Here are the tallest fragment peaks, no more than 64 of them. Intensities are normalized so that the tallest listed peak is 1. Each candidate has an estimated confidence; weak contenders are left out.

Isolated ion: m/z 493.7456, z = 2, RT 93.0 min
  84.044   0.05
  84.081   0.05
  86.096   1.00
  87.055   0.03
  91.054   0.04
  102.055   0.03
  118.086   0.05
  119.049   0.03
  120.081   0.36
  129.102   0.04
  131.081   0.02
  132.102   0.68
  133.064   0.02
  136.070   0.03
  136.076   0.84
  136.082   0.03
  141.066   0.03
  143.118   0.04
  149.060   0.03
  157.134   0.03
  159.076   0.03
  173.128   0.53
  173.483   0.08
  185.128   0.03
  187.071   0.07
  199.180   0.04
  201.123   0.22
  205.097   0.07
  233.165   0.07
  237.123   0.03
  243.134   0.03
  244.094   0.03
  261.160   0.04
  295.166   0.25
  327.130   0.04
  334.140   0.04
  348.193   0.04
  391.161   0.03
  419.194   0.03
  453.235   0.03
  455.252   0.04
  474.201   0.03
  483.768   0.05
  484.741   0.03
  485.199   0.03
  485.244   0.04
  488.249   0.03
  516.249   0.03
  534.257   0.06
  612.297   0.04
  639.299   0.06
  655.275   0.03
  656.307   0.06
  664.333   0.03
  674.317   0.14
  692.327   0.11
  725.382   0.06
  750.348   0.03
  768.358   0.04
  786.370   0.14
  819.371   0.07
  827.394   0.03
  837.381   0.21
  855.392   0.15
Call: SLFGEGTYL - 98%
Modified residues: none
Calculated mass: 985.4757 Da
Error: +1.0 ppm
Order taken from the database: S1-L2, G4-E5, G6-T7
What each peak is:
84.044	Imm-E-H2O
86.096	Imm-L/I
102.055	Imm-E
120.081	Imm-F
131.081	int. GT-CO
132.102	y1
136.076	Imm-Y
141.066	int. GT-H2O
159.076	int. GT
173.128	a2
187.071	int. GE
201.123	b2
205.097	int. FG
233.165	int. LF-CO
244.094	int. GEG
261.160	int. LF
295.166	y2
334.140	int. FGE
348.193	b3
391.161	int. FGEG
453.235	y4
484.741	prec-H2O^2
516.249	b5-H2O
534.257	b5
639.299	y6
664.333	a7
674.317	b7-H2O
692.327	b7
768.358	y7-H2O
786.370	y7
827.394	a8
837.381	b8-H2O
855.392	b8

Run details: Taxon: Homo sapiens. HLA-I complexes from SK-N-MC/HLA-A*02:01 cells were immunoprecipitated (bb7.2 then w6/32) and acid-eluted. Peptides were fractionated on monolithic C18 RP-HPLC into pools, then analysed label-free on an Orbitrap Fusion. Sample details: run type: fraction series; strain: SK-N-MC expressing HLA-A*02:01; material: cells; health: Ewing sarcoma; treatment: interferon gamma; dose: 100 IU/mL; time: 24 h; extract: HLA class I peptides (bb7.2 immunoprecipitation); fraction: 8. Note that the peptides were measured with no protease digestion. Note that the data were acquired on Orbitrap Fusion with HCD fragmentation.